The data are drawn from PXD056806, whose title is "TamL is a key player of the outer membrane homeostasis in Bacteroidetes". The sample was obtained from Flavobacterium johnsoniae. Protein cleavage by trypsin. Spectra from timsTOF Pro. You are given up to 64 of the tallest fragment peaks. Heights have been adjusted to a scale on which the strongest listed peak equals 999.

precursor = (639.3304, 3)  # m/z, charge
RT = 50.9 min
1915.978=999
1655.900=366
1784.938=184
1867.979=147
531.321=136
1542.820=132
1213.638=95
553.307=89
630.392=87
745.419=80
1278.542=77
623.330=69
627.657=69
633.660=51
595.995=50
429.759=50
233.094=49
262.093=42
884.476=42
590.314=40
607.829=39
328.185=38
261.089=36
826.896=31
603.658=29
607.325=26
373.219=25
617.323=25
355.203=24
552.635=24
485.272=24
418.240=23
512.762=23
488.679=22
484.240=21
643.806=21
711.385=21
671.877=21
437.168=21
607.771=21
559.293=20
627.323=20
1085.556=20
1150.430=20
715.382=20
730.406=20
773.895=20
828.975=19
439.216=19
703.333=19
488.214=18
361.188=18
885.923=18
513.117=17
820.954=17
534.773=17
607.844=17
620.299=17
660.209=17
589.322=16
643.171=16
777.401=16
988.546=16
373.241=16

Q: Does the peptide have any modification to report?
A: Negative.

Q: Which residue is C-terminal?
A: It is lysine (K).

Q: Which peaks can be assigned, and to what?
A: {"y3 +DRK": 418.240, "y4 +L": 531.321, "y5 +V": 630.392, "y6 +D": 745.419, "y6^2": 373.219, "y7^2 +L": 429.759, "y10 +PEE": 1213.638, "y10^2": 607.325, "y13 +NSK": 1542.820, "y14 +I": 1655.900, "y14^3": 552.635, "y15 +E": 1784.938, "b2 +ME": 261.089, "b4 +IN": 488.214, "b6 +SK": 703.333, "b11^2": 643.806, "y8-H2O^2": 485.272, "y15-NH3^2": 884.476, "a2": 233.094, "parent-NH3^3": 633.660, "parent": 1915.978, "int LDV": 328.185, "int KPEE": 484.240}

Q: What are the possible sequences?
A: {"MEINSKPEELDVLDRK": "secure, 99%"}